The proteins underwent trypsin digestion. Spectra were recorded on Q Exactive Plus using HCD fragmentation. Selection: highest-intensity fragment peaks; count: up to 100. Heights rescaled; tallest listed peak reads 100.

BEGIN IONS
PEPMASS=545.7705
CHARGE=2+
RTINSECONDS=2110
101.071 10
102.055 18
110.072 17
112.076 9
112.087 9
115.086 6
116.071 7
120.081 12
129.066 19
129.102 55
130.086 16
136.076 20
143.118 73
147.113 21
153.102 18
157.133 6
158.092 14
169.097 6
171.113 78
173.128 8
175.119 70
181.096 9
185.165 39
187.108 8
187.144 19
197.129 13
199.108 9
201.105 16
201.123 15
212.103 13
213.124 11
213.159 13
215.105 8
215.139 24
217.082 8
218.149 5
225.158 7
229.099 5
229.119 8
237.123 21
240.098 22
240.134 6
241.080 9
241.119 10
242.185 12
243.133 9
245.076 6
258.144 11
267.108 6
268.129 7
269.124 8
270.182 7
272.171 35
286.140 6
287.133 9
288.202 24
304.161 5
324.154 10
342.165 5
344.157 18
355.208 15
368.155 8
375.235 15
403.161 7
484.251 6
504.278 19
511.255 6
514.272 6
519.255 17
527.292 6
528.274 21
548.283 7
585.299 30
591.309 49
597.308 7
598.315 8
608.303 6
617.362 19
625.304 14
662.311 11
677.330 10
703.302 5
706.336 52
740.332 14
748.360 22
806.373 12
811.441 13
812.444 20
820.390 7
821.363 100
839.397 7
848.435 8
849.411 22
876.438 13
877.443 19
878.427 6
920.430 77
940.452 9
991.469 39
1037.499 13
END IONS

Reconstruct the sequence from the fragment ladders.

The neutral mass is 1089.526 Da for the 2+ precursor at m/z 545.7705.

y series, C-terminal end first, starting from the mass of water plus a proton (19.018):
y1 175.119: +156.101 = R
y2 288.202: +113.083 = L/I
y3 375.235: +87.033 = S
y4 504.278: +129.043 = E
y5 591.309: +87.031 = S
y6 706.336: +115.027 = D
y7 821.363: +115.027 = D
y8 920.430: +99.067 = V
y9 991.469: +71.039 = A
MH+ - last y ion: 99.06 = V

The b series is read from the N-terminus and starts from a proton (1.007):
b2 171.113: +170.106 = a gap that could be A + V, or G + L/I
b3 270.182: +99.069 = V

The matched peptide reads VAVDDSESLR and has a calculated mass of 1089.530 Da. The masses do not tell L from I, so that choice is not read from the ladders.

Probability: 0.99
Peak assignments:
102.055  imm(E)
112.087  imm(R-NH3)
143.118  a2
153.102  b2-H2O
158.092  y1-NH3
171.113  b2
175.119  y1
242.185  a3
270.182  b3
286.140  int. AVD
288.202  y2
375.235  y3
504.278  y4
591.309  y5
706.336  y6
821.363  y7
920.430  y8
991.469  y9